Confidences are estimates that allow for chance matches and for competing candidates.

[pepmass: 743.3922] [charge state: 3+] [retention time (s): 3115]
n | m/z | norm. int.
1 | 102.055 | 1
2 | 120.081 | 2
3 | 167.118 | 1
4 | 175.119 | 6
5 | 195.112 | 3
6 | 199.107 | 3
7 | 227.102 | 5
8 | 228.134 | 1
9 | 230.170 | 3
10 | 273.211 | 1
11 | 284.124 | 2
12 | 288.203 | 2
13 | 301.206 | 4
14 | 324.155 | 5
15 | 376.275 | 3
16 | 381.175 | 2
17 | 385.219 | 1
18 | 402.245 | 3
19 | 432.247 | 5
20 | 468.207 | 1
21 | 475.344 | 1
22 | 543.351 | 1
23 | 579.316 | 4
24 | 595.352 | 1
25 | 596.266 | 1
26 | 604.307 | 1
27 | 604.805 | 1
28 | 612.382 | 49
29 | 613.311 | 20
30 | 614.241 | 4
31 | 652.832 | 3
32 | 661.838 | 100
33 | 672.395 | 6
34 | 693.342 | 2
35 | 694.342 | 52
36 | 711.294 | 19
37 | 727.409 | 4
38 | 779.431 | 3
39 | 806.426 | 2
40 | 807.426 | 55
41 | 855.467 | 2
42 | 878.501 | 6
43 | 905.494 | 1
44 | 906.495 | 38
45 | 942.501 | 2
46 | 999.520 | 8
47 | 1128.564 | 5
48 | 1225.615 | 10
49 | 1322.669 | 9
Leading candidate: [TMT6plex]-AMFDLVPPEGSQDPINIR (almost certain)
Modified residues: a TMT 6/10/11-plex tag on the N-terminus
Elemental formula: C96[13C]4H159N24[15N]O30S
Precursor mass error: +1.7 ppm
Precursor neutral mass: 2227.155 Da
Order not shown by the fragments: P14-I15
Identified fragments: 175.119 = y1, 288.203 = y2, 402.245 = y3, 612.382 = y5, 727.409 = y6, 855.467 = y7, 942.501 = y8, 999.520 = y9, 1128.564 = y10, 1225.615 = y11, 613.311 = y11²⁺, 1322.669 = y12, 661.838 = y12²⁺, 301.206 = b1, 432.247 = b2, 579.316 = b3, 694.342 = b4, 807.426 = b5, 906.495 = b6, 385.219 = y3-NH3, 595.352 = y5-NH3, 604.307 = y11-H2O²⁺, 652.832 = y12-H2O²⁺, 273.211 = a1, 779.431 = a5, 878.501 = a6, 167.118 = PP-CO internal, 195.112 = PP internal, 199.107 = PE-CO internal, 227.102 = PE internal, 228.134 = IN internal, 284.124 = PEG internal, 324.155 = PPE internal, 381.175 = PPEG internal, 468.207 = PPEGS internal, 596.266 = PPEGSQ internal, 614.241 = PEGSQD internal, 102.055 = immonium E, 120.081 = immonium F, 230.170 = whole tag, 604.805 = y11-H2O²⁺ 13C

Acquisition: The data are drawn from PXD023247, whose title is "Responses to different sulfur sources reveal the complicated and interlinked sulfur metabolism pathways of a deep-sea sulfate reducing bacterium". Organism of origin: Oceanidesulfovibrio marinus. The sample: run type: fraction series; strain: CS1; material: cells. Protein cleavage by trypsin. Setup: Q Exactive Plus, HCD.